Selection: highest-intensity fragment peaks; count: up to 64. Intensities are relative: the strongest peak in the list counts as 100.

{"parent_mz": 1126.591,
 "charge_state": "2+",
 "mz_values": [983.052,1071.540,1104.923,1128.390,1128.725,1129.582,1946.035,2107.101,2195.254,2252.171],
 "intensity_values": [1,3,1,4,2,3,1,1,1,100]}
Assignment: FAAAHWTVALLPVVQGHFC[Carbamidomethyl]K
Confidence: about even
Observed mass: 2251.167 Da
Fragment assignments:
m/z 1071.540: y9
m/z 1946.035: b18
m/z 2252.171: precursor

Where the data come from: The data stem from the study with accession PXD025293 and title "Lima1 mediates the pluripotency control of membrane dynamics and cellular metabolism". The origin of the sample is Mus musculus. Sample details: treatment: proximity-dependent biotinylation of Lima1 interactors; extract: anti-biotin antibody enrichment of biotinylated peptides. Proteolytic enzyme: trypsin. Mass spectrometer used: timsTOF Pro. Where isotope peaks gave a fragment's charge, it was converted to its singly charged m/z.